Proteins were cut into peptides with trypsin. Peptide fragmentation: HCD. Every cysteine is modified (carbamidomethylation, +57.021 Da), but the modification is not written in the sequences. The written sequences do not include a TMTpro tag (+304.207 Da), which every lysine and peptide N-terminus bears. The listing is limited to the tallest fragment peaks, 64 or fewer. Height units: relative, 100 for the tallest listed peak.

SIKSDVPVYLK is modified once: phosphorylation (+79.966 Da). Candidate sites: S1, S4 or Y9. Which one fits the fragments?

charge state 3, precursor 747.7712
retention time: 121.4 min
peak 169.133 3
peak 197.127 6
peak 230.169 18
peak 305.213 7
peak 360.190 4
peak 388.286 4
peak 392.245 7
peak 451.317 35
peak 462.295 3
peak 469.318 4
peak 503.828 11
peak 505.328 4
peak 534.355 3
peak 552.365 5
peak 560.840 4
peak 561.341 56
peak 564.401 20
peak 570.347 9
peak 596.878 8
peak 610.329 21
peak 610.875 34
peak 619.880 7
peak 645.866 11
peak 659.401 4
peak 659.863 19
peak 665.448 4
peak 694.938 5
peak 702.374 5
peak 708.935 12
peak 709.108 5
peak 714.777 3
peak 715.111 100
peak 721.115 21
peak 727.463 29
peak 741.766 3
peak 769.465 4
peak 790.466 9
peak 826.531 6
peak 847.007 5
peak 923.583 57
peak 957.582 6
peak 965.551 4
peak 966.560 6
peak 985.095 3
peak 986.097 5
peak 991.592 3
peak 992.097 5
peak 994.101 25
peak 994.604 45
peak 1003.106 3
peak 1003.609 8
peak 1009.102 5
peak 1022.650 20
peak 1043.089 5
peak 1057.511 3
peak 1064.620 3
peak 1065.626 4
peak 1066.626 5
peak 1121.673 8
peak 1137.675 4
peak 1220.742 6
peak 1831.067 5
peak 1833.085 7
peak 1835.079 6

Modified at S4: SIKS[+79.9663]DVPVYLK. Modification at S4 explains b1 at 392.245, b3++ at 469.318 and b2 at 505.328; modification at S1 does not. Take b5++ at 610.329, y3 at 727.463 and y5 at 923.583: this evidence fits S4 and not Y9.

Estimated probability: 99%
Peak labels: 715.111 (p-H3PO4+++); 923.583 (y5); 561.341 (b5-H3PO4++); 451.317 (y1); 610.875 (b6-H3PO4++); 727.463 (y3); 610.329 (b5++); 1022.650 (y6); 564.401 (y2); 659.863 (b6++); 708.935 (b8-H3PO4++); 503.828 (b4-H3PO4++); 790.466 (b9-H3PO4++); 1121.673 (b5-H3PO4); 392.245 (b1); 305.213 (intact tag); 1220.742 (b6-H3PO4); 826.531 (y4); 197.127 (int VP); 847.007 (b10-H3PO4++); 505.328 (b2); 659.401 (b7-H3PO4++); 469.318 (b3++); 360.190 (int PVY); 1137.675 (y7); 169.133 (int VP-CO); 462.295 (y5++); 741.766 (p-H2O+++)